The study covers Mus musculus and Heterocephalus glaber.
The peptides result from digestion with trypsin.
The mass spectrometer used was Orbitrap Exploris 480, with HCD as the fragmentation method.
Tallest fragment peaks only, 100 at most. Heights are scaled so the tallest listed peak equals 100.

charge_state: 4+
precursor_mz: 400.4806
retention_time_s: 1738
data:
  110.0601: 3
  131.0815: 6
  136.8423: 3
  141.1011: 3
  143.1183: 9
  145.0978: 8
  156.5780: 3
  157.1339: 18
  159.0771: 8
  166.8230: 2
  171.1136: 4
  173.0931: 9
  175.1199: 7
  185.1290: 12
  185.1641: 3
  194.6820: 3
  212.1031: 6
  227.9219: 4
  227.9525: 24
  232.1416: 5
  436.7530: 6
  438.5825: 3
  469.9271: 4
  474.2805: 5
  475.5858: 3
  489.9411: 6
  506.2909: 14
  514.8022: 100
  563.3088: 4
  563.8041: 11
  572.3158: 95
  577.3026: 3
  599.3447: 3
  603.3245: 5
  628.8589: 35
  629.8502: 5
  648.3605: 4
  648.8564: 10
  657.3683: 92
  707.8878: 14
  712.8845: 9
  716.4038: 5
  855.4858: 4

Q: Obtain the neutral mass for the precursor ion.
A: Neutral mass = 4 × (m/z − 1.00728) = 1597.893 Da.

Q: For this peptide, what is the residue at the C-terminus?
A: Arginine [R].

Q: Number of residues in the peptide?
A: 15 residues long.

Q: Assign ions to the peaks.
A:
  175.12 y1
  232.14 y2
  474.28 y4
  603.32 y5
  716.40 y6
  436.75 y7++
  514.80 y9++
  572.32 y10++
  628.86 y11++
  657.37 y12++
  438.58 y12+++
  707.89 y13++
  185.13 b2
  563.31 b11++
  712.88 b14++
  855.49 y7-NH3
  506.29 y9-NH3++
  563.80 y10-NH3++
  648.36 y12-H2O++
  648.86 y12-NH3++
  157.13 a2
  131.08 int. TG-CO
  143.12 int. GL-CO
  145.10 int. AT-CO
  159.08 int. TG
  171.11 int. GL
  173.09 int. AT

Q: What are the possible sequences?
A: LATGLDGVRIENKGR
P(correct): 99%